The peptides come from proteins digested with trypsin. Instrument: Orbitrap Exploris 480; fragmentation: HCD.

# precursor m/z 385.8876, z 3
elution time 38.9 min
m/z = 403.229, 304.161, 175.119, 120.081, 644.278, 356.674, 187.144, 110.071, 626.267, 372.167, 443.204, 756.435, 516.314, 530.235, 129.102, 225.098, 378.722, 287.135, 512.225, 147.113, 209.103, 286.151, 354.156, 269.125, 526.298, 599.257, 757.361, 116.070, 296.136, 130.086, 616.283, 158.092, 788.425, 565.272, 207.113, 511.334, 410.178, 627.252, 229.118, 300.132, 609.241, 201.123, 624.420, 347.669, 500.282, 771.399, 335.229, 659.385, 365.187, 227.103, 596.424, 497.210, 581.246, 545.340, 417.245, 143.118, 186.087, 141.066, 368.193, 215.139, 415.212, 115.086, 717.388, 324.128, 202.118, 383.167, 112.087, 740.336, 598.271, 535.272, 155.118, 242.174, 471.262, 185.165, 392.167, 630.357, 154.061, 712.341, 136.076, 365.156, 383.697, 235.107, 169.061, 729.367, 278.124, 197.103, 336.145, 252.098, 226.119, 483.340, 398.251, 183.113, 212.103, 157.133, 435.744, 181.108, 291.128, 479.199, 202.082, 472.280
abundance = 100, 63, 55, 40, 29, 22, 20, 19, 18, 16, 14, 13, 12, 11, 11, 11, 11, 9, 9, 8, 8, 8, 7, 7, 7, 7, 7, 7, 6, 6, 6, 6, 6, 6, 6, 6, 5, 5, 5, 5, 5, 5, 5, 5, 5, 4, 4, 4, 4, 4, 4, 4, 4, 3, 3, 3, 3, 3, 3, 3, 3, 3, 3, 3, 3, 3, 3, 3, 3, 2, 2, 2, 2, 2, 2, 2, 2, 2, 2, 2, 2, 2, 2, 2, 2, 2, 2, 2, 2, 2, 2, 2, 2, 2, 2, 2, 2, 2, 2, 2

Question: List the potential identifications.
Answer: TLANPNKLER (prob. 0.99)

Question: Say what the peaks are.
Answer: y1+ (175.119), y2+ (304.161), y3+ (417.245), y4+ (545.340), y5+ (659.385), y6+ (756.435), y6++ (378.722), y7++ (435.744), y8++ (471.262), b2+ (215.139), y1-NH3+ (158.092), y2-H2O+ (286.151), y2-NH3+ (287.135), a2+ (187.144), Imm-R-NH3 (112.087)

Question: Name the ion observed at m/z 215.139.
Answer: The identity of the m/z 215.139 peak is b2+: the first 2 residues (TL), charge 1+.

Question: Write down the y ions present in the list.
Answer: y1, y2, y3, y4, y5, y6, y7 and y8.

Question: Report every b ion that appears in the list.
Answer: b2.